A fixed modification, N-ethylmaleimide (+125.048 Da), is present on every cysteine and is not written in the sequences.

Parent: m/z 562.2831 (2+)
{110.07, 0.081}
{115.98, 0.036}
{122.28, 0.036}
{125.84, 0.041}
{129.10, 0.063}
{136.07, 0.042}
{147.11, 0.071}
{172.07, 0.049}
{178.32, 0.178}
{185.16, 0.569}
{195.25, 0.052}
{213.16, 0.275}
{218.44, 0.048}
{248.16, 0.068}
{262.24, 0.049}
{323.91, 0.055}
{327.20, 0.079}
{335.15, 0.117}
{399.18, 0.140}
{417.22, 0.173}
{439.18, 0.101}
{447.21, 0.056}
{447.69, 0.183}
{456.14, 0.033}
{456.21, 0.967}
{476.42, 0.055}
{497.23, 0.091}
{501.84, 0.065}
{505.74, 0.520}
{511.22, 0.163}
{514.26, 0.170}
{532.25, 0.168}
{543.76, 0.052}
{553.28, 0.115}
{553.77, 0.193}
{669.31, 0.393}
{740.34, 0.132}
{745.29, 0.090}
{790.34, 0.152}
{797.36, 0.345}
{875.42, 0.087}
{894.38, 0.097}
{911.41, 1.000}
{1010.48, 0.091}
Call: IVNGAHDQNR, probability 99%
Precursor mass error: -1.2 ppm; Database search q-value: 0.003; Neutral mass: 1122.552 Da; Termini: one end was not made by the enzyme
Peaks accounted for: H immonium = 110.07, int(NG) = 172.07, a2 = 185.16, b2 = 213.16, b3 = 327.20, y5^2 = 335.15, y7^2 = 399.18, y3 = 417.22, y8-H2O^2 = 447.21, y8-NH3^2 = 447.69, y8^2 = 456.21, y9-NH3^2 = 497.23, y9^2 = 505.74, y4 = 532.25, parent-H2O^2 = 553.28, parent-NH3^2 = 553.77, y5 = 669.31, y6 = 740.34, y7 = 797.36, y8-NH3 = 894.38, y8 = 911.41, y9 = 1010.48

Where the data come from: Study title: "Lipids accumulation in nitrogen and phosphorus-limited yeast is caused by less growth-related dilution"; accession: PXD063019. The study covers Yarrowia lipolytica and Rhodotorula toruloides. Experimental condition: strain: IFO0880; material: cells; method: label-free data-dependent acquisition, Orbitrap Fusion Lumos. Digestion was done with trypsin. Peptides were fragmented with HCD.